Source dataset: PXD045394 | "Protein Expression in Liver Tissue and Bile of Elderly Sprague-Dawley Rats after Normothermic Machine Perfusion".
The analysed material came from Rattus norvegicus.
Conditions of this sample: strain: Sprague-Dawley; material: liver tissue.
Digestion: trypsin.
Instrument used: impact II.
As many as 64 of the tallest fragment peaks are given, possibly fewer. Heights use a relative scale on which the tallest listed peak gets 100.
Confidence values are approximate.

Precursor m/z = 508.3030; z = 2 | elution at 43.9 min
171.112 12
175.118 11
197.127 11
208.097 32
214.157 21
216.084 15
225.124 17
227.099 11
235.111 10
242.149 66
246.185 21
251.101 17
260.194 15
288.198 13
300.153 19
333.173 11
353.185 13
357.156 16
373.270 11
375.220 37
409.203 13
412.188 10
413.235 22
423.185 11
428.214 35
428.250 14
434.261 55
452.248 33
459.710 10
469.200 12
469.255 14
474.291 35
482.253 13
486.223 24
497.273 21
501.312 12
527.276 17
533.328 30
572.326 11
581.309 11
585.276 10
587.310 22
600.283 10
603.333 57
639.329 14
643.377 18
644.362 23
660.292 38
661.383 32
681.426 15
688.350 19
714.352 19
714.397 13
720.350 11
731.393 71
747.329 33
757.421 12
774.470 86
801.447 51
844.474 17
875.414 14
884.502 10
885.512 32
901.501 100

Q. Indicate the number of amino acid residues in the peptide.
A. 9 amino acid residues.

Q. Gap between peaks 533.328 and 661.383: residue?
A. The gap amounts to 128.055; the matching residue is glutamine (Q) at residue mass 128.059.

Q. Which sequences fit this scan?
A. IQLQVSSIK 90%

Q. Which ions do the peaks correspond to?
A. a2 at 214.157, b2-NH3 at 225.124, b2 at 242.149, y2 at 260.194, internal LQVS at 428.250, y4 at 434.261, y5 at 533.328, y6-H2O at 643.377, y6-NH3 at 644.362, y6 at 661.383, y7 at 774.470, y8-NH3 at 885.512

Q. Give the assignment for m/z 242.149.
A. The ion observed at m/z 242.149 is b2. It represents the first 2 residues (IQ), charge 1+.

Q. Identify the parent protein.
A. Omega-amidase NIT2 (Nit2, Q497B0), residues 9 to 17.